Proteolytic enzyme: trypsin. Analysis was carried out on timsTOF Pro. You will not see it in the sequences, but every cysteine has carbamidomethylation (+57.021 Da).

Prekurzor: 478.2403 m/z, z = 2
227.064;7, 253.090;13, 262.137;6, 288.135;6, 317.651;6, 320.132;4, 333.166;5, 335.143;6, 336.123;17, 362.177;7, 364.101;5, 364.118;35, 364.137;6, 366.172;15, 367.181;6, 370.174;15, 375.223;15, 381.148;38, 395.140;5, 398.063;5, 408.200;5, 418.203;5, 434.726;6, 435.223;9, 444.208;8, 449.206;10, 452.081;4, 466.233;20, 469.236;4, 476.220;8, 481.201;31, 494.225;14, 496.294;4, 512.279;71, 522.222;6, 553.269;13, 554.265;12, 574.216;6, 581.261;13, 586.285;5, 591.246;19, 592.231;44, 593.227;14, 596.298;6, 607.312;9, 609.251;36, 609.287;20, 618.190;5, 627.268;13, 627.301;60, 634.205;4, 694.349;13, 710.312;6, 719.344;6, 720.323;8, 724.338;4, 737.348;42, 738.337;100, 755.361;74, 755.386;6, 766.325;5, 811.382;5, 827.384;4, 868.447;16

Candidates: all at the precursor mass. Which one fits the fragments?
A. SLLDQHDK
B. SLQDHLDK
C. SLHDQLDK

The answer is SLQDHLDK, option B. Matching the b and y ions to the spectrum gives 5 for A, 10 for B and 7 for C.

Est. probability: 99%
Fragment matches: y_2 262.137, y_3 375.223, y_4 512.279, y_5 627.301, y_6 755.361, y_7 868.447, y_7(2+) 434.726, b_4 444.208, b_5 581.261, b_6 694.349, y_5-H2O 609.287, y_6-H2O 737.348, y_6-NH3 738.337, a_5 553.269, p-H2O(2+) 469.236, internal DH 253.090, internal DHL 366.172, internal QDH 381.148, internal DHLD 481.201